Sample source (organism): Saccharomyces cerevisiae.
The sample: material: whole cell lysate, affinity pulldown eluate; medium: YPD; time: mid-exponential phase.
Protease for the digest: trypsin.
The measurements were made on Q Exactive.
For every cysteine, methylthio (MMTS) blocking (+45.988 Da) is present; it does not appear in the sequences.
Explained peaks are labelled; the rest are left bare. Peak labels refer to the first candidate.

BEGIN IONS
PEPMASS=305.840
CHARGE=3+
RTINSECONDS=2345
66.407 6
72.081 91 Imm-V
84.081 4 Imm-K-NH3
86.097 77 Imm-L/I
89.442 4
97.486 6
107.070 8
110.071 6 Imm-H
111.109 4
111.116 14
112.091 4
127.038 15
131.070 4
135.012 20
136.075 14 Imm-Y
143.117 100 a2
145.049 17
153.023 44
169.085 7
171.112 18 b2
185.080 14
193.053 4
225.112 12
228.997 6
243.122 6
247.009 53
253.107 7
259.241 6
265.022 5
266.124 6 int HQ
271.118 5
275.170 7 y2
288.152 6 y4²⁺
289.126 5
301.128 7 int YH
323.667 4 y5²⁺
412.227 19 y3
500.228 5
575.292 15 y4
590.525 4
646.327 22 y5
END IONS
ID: GLVAYHQK (confidence 0.98)
Formula: C42H66N12O11
Theoretical neutral mass: 914.4974 Da
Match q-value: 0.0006
From protein: Small ribosomal subunit protein uS9A (RPS16A, P0CX51)
Location: 88-95
Order taken from the database: G1-L2, Q7-K8